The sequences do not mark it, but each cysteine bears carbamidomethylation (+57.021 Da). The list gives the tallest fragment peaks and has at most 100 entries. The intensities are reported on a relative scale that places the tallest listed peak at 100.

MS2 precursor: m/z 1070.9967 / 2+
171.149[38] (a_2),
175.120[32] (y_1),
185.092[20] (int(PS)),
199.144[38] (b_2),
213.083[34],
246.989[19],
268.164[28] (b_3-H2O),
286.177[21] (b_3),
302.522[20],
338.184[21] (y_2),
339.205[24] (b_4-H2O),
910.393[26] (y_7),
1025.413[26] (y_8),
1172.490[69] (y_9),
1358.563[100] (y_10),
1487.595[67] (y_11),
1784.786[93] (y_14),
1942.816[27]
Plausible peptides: {"VVSAPSLEWFDEQDAEYR": "tentative, 50%", "VVSAPSLEWFDEQDEAYR": "tentative, 40%"}
Precursor neutral mass: 2139.979 Da

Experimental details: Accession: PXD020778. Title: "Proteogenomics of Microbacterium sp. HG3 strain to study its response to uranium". Organism(s): Microbacterium sp. Sample conditions: strain: HG3. Cleaved with trypsin. Spectrometer: Q Exactive HF.